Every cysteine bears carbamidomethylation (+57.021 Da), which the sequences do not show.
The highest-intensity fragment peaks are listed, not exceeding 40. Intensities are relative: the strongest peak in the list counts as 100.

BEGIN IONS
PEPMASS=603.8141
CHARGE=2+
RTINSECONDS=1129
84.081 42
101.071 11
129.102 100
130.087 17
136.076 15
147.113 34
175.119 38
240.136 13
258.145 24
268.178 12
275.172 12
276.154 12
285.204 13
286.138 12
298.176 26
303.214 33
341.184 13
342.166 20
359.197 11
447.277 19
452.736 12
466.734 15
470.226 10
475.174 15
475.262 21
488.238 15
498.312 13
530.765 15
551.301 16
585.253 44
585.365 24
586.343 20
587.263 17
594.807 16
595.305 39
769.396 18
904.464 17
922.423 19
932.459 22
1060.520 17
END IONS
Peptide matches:
- KRPSEGNYQK (confidence 0.90)
PTMs: none
Calculated monoisotopic mass: 1205.6153 Da
Intensity explained: 53%
Protein: F-box/WD repeat-containing protein 11 (FBXW11, Q9UKB1)
Residues: 62-71
Taxon: Homo sapiens
Precursor neutral mass: 1205.614 Da
Peaks accounted for: imm(K-NH3) (84.08) | imm(Q) (101.07) | y(1)-H2O (129.10) | y(1)-NH3 (130.09) | imm(Y) (136.08) | y(1) (147.11) | y(2)-NH3 (258.15) | b(2)-NH3 (268.18) | y(2) (275.17) | b(2) (285.20) | b(8)++ (466.73) | b(9)++ (530.77) | parent-H2O++ (594.81) | parent-NH3++ (595.31) | b(7) (769.40) | a(8) (904.46) | y(8) (922.42) | b(8) (932.46) | b(9) (1060.52)

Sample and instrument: Biological source: Homo sapiens. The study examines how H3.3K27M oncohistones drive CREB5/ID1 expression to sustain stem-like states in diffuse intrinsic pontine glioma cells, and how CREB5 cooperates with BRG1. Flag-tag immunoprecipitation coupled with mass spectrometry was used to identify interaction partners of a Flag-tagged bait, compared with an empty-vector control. Experimental condition: material: anti-Flag immunoprecipitate from whole-cell lysate; extract: Flag affinity pull-down, SDS-PAGE gel bands. Digestion was done with trypsin. MS instrument: Q Exactive HF | fragmentation: HCD.